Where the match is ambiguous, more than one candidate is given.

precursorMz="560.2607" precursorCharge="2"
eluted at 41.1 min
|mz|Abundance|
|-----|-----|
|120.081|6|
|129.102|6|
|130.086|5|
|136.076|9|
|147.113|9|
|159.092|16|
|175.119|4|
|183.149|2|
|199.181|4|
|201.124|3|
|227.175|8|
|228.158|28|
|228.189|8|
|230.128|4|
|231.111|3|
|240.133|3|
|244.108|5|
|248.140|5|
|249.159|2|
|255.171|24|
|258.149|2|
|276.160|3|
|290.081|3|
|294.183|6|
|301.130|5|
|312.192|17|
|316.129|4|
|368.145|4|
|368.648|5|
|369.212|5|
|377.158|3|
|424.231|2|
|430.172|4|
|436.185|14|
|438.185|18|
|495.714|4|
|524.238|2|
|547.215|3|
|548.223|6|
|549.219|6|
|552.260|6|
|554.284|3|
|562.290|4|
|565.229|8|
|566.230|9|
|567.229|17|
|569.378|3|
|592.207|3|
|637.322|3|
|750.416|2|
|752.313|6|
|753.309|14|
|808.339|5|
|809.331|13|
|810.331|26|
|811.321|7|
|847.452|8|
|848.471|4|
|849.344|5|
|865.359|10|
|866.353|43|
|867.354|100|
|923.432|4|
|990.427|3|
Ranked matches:
1. (fo)-IIGGWEC(cam)EK (confidence 0.90)
PTMs: formylation on the N-terminus and carbamidomethylation on C7
Calculated monoisotopic mass: 1118.5066 Da
Share of listed intensity explained: 26%
Cleavages seen: 7 of 8
Protein match: Kallikrein-1E2 (KLK1E2, Q6H321)
Protein positions: 25-33
Fragment ions:
129.102 → y1-H2O
130.086 → y1-NH3
147.113 → y1
159.092 → imm(W)
227.175 → a2
255.171 → b2
258.149 → y2-H2O
276.160 → y2
294.183 → b3-H2O
301.130 → GGW internal
312.192 → b3
369.212 → b4
430.172 → GGWE internal
436.185 → y3
547.215 → y4-H2O
565.229 → y4
808.339 → y6
865.359 → y7

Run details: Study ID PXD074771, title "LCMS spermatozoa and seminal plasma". Sample from Equus caballus. The sample: material: seminal plasma. Protein digestion was performed with trypsin. Fragment spectra were generated by HCD and measured on Q Exactive HF.